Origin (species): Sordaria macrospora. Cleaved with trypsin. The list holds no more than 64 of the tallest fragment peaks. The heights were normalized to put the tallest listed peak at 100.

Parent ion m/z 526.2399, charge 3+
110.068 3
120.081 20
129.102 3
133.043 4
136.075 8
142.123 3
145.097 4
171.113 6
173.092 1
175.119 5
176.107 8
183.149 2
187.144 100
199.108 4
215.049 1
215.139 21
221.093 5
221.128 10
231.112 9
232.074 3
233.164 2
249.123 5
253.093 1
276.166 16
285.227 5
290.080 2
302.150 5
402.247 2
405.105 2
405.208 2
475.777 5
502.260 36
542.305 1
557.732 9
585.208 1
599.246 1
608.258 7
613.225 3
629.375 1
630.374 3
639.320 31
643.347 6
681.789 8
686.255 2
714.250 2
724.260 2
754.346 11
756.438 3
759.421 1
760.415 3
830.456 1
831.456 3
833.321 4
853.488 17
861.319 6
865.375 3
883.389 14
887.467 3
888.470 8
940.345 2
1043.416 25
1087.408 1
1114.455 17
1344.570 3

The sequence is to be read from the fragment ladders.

The neutral mass calculated from the precursor m/z 526.2399 and charge 3+ is 1575.698 Da.

y-ion ladder, read starting at the C-terminus, from H2O plus a proton (19.018):
y1 175.119: +156.101 = R
y2 276.166: +101.047 = T
y3 405.208: +129.042 = E
y4 502.260: +97.052 = P
y5 639.320: +137.060 = H
y6 754.346: +115.026 = D
y7 883.389: +129.043 = E
y8 1043.416: +160.027 = C(+57.02)
y9 1114.455: +71.039 = A
The last y ion falls 462.25 short of MH+, which corresponds to a gap (residues unknown)

That gives [gap 462.25]AC[Carbamidomethyl]EDHPETR; these steps do not settle the rest.

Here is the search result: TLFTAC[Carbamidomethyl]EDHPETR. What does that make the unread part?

- TLFT: calculated 462.248, observed 462.25
Peptide mass: 1575.699 Da (calculated).

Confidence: almost certain
Peak labels: immonium F = 120.081, immonium C(cam) = 133.043, int. TA-CO = 145.097, int. TA = 173.092, y1 = 175.119, a2 = 187.144, b2 = 215.139, int. FT-CO = 221.128, int. FT-H2O = 231.112, int. AC[Carbamidomethyl] = 232.074, int. FT = 249.123, int. DH = 253.093, y2 = 276.166, int. C[Carbamidomethyl]E = 290.080, int. C[Carbamidomethyl]ED = 405.105, y3 = 405.208, y4 = 502.260, y9^2 = 557.732, y10-H2O^2 = 599.246, y10^2 = 608.258, y5 = 639.320, y11^2 = 681.789, y6 = 754.346, y7-H2O = 865.375, y7 = 883.389, y8 = 1043.416, y9 = 1114.455, y11-H2O = 1344.570